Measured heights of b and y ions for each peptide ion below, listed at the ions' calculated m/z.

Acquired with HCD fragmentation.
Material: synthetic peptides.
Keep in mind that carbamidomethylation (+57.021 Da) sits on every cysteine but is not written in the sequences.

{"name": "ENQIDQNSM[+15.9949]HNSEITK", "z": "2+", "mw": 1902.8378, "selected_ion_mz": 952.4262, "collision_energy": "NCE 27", "mz_values": [372.151,1419.617,248.160,1062.488,1304.590,830.883,1176.531,361.245,766.854,691.362,828.421,577.319,1656.692,887.905,485.235,1532.701,600.262,1213.490,710.312,1543.608,147.113,975.456,652.799,879.373,244.093,728.321,828.850,772.308,490.287], "intensity_values": [100.0,98.3,71.7,48.9,48.7,46.9,45.1,45.0,43.0,42.0,41.3,37.3,35.0,29.5,27.7,26.2,24.6,23.0,22.9,22.2,19.4,17.7,16.9,11.1,9.8,8.9,8.7,8.2,6.0], "ann": ["b3","y12","y2","y9","y11","y14^2+","y10","y3","y13^2+","y6","y7","y5","b14","y15^2+","b4","y13","b5","b10","y12^2+","b13","y1","y8","y11^2+","b15^2+","b2","b6","b14^2+","b13^2+","y4"]}

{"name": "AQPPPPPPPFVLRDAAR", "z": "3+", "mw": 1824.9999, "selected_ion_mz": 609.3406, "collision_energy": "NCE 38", "mz_values": [619.854,668.380,716.907,571.327,317.193,200.103,1238.693,1238.700,175.119,522.801,765.433,1141.648,1335.753,1044.595,432.220,1125.609,297.156,400.741,474.275], "intensity_values": [100.0,99.8,53.1,49.5,16.1,15.9,10.3,10.3,10.3,10.3,9.2,6.8,4.8,3.1,2.9,0.9,0.7,0.6,0.6], "ann": ["y11^2+","y12^2+","y13^2+","y10^2+","y3","b2","b12","y11","y1","y9^2+","y14^2+","y10","y12","y9","y4","b11","b3","y7^2+","y8^2+"]}

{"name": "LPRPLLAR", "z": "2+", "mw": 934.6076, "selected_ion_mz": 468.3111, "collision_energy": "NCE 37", "mz_values": [569.377,175.119,411.769,577.382,690.466,367.245,761.503,211.144,363.243,285.192,359.240,246.156,472.324,289.195,464.298,345.737,822.531,381.255], "intensity_values": [100.0,56.9,22.8,18.7,16.8,14.9,12.5,10.6,7.4,6.9,4.6,3.7,3.6,2.5,2.2,1.4,1.0,0.8], "ann": ["y5","y1","y7^2+","b5","b6","b3","b7","b2","y6^2+","y5^2+","y3","y2","y4","b5^2+","b4","b6^2+","y7","b7^2+"]}

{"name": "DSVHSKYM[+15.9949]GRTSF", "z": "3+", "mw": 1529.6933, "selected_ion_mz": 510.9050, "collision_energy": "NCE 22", "mz_values": [615.290,546.761,439.194,439.197,664.824,203.066,166.086,567.289,654.321,503.245,683.314,714.324,409.196,526.226,302.135], "intensity_values": [100.0,54.5,23.1,23.1,21.2,9.6,9.3,7.0,5.5,5.4,5.2,3.5,3.2,2.7,2.4], "ann": ["y10^2+","y9^2+","b4","y7^2+","y11^2+","b2","y1","y5","b6","y8^2+","b12^2+","y6","b7^2+","b5","b3"]}

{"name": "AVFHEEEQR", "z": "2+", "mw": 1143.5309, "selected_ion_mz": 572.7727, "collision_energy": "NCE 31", "mz_values": [414.186,487.720,690.305,827.364,974.433,303.178,561.263,171.113,537.254,175.119,455.240,432.220,584.283,842.368,713.325,970.427,318.181], "intensity_values": [100.0,90.0,80.2,56.2,40.3,30.6,28.0,20.9,12.7,9.6,9.4,8.6,6.8,6.4,4.0,1.6,1.6], "ann": ["y6^2+","y7^2+","y5","y6","y7","y2","y4","b2","y8^2+","y1","b4","y3","b5","b7","b6","b8","b3"]}

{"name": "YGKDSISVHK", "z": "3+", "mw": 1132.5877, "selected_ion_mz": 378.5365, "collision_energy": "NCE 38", "mz_values": [284.172,470.272,147.113,551.246,785.415,383.240,464.214,670.388,221.092,235.640], "intensity_values": [100.0,48.5,33.2,15.5,13.1,11.8,7.4,6.7,6.3,5.4], "ann": ["y2","y4","y1","b5","y7","y3","b4","y6","b2","y4^2+"]}

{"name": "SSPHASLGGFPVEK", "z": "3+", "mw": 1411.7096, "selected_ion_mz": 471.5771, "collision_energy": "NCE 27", "mz_values": [472.277,619.830,236.642,733.388,794.379,175.071,276.155,571.304,676.366,567.252,310.176,619.345,1004.541,480.220,375.224,147.113,663.346,941.448,933.504,680.336,737.358,409.183,846.472,205.095,284.130,367.198,397.693,340.672,369.182,423.740,471.227,338.687,519.754,1141.600,240.614], "intensity_values": [100.0,40.3,34.2,32.8,21.2,19.4,14.5,12.5,12.0,12.0,8.0,7.4,7.1,6.1,5.9,5.5,4.3,3.9,3.7,3.5,3.5,2.9,2.7,2.6,2.2,2.1,1.9,1.5,1.4,1.2,1.1,0.9,0.7,0.4,0.4], "ann": ["y4","y12^2+","y4^2+","y7","b9","b2","y2","y11^2+","y6","b6","y5^2+","y5","y10","b5","y3","y1","y13^2+","b10","y9","b7","b8","b4","y8","b4^2+","b6^2+","y7^2+","b9^2+","b7^2+","b8^2+","y8^2+","b10^2+","y6^2+","b11^2+","y11","b5^2+"]}

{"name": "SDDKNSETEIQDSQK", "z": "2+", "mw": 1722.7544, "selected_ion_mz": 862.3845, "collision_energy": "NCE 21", "mz_values": [761.355,362.203,703.842,1278.581,948.463,1362.566,605.289,718.373,776.306,1164.538,1119.480,446.188,477.230,847.416,560.231,1006.396,1247.539,1077.506,647.263,789.332,1577.656,147.113,877.353,275.171,818.868], "intensity_values": [100.0,25.7,19.8,17.8,17.0,16.8,13.8,12.7,12.6,12.4,9.5,9.4,9.3,8.7,8.5,7.2,6.0,5.8,4.0,3.5,3.4,3.4,3.2,2.1,1.5], "ann": ["y13^2+","y3","y12^2+","y11","y8","b12","y5","y6","b7","y10","b10","b4","y4","y7","b5","b9","b11","y9","b6","b14^2+","b14","y1","b8","y2","y14^2+"]}